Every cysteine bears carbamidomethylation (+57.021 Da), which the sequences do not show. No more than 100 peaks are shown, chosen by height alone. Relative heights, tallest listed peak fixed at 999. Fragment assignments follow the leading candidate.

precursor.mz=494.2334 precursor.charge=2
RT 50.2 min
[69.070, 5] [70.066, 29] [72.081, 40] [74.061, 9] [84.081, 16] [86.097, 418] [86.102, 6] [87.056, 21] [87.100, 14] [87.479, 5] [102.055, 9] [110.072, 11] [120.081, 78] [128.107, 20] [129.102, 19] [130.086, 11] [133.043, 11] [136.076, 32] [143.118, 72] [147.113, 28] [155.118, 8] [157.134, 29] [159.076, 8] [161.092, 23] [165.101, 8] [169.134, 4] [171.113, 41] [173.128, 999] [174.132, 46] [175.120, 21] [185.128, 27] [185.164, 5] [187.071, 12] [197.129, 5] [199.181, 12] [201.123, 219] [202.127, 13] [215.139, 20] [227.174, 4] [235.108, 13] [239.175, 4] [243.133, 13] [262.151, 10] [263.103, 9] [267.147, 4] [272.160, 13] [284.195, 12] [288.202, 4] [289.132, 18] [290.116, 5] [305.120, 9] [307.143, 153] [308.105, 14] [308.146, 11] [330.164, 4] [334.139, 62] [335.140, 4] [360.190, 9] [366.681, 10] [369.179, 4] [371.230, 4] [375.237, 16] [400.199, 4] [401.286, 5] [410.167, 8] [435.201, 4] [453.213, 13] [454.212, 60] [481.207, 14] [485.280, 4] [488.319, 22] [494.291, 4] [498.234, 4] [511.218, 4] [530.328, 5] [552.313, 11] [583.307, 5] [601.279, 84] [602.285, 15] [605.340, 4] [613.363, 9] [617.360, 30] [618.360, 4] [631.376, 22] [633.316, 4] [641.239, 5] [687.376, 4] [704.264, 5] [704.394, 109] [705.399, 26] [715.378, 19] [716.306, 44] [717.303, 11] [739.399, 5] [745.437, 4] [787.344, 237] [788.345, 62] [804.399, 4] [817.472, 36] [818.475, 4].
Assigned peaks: 147.11 -> y1, 307.14 -> y2, 454.21 -> y3, 716.31 -> y5, 787.34 -> y6, 201.12 -> b2, 272.16 -> b3, 129.10 -> y1-H2O, 130.09 -> y1-NH3, 289.13 -> y2-H2O, 290.12 -> y2-NH3, 435.20 -> y7-NH3++, 74.06 -> a1, 173.13 -> a2, 143.12 -> int(VA-CO), 171.11 -> int(VA), 235.11 -> int(FD-CO), 263.10 -> int(FD), 308.11 -> int(FC), 334.14 -> int(AFD), 410.17 -> int(FDF), 481.21 -> int(AFDF), 72.08 -> immonium V, 84.08 -> immonium K-NH3, 120.08 -> immonium F, 133.04 -> immonium C(cam), 174.13 -> a2 iso1, 202.13 -> b2 iso1, 308.15 -> y2 iso1, 335.14 -> int(AFD) iso1, 788.35 -> y6 iso1
Sequence: TVAFDFCK (confidence 95%)
Modified residues: only the fixed ones
Precursor error: -0.9 ppm
Bonds covered: 5 of 7
From protein: ENTH domain-containing protein (PSYICH_LOCUS10321, A0A9P0D4A2)
Precursor neutral mass: 986.452 Da
Order not shown by the fragments: T1-V2, F4-D5
Probably co-isolated: KEPLDVGITEIIR, charge 3, m/z 494.96; its peaks: 175.12 -> y1, 288.20 -> y2, 401.29 -> y3, 530.33 -> y4, 583.31 -> b5, 631.38 -> y5, 739.40 -> b7

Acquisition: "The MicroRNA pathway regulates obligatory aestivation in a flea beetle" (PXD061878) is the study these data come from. Sampled organism(s): Psylliodes chrysocephalus. Experimental condition: material: whole body, adult females (pool of 4). For digestion, trypsin was used. Mass spectrometer: Q Exactive. Fragmentation method: HCD.